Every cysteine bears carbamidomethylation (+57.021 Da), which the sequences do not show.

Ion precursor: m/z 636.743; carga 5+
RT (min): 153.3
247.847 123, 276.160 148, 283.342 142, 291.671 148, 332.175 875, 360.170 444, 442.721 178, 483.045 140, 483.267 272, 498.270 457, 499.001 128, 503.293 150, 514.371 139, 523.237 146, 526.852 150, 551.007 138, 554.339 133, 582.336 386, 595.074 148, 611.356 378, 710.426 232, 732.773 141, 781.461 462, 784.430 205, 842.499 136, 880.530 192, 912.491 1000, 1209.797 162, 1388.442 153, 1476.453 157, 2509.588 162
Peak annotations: 291.671 b6(2+), 483.267 b5, 498.270 y4, 554.339 a6, 582.336 b6, 611.356 y5, 710.426 y6, 781.461 y7, 784.430 b8, 880.530 y8
Candidate: RTGPAVTTLSAVTEAESLIADSEVAVIGFFK, probability 90%
Modified residues: none
Elemental formula: C142H231N35O47
Calculated monoisotopic mass: 3178.6762 Da
Intensity explained: 37%
Bonds covered: 8 of 30
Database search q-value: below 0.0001
Stretches of unproven order: R1-A5, L9-E23, G28-K31

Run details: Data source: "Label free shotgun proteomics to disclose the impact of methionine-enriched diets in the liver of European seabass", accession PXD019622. Origin (species): Dicentrarchus labrax. Conditions of this sample: material: liver; time: 85 days of feeding. Proteolysis: trypsin. What were the spectra measured on? Q Exactive.